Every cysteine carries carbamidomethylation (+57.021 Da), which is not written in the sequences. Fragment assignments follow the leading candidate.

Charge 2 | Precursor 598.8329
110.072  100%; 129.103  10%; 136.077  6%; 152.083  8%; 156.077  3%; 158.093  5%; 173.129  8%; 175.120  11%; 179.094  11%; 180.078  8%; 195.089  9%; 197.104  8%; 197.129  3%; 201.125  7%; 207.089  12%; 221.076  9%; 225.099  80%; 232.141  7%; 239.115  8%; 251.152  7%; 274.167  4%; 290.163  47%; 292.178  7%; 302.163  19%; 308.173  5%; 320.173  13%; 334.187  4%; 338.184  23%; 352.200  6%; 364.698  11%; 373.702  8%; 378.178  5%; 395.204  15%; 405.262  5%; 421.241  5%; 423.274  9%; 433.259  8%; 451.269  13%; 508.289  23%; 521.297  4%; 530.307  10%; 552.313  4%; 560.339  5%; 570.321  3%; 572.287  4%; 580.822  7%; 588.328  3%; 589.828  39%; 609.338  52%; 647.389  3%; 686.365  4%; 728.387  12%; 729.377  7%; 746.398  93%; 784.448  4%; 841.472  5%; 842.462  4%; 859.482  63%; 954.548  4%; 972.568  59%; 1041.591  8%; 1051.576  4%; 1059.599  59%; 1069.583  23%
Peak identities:
mz,ion
175.120,y1
232.141,y2
395.204,y3
508.289,y4
609.338,y5
746.398,y6
373.702,y6++
859.482,y7
972.568,y8
1059.599,y9
530.307,y9++
225.099,b2
338.184,b3
451.269,b4
588.328,b5
158.093,y1-NH3
378.178,y3-NH3
728.387,y6-H2O
729.377,y6-NH3
364.698,y6-H2O++
841.472,y7-H2O
842.462,y7-NH3
421.241,y7-H2O++
954.548,y8-H2O
1041.591,y9-H2O
521.297,y9-H2O++
207.089,b2-H2O
320.173,b3-H2O
433.259,b4-H2O
570.321,b5-H2O
784.448,b7-H2O
197.104,a2
423.274,a4
589.828,parent-H2O++
173.129,internal SL-CO
201.125,internal SL
239.115,internal HT
251.152,internal LH
334.187,internal LHT-H2O
352.200,internal LHT
110.072,H immonium
136.077,Y immonium
Candidates:
1) HSLLHTLYGR - 0.99
Mods: none
Molecular formula: C54H85N17O14
Precursor error: +4.2 ppm
Share of listed intensity explained: 81%
Taxon: Homo sapiens
Precursor neutral mass: 1195.651 Da
Order not fixed by the main ion series: none

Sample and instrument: organism=Homo sapiens. Fragmented using HCD.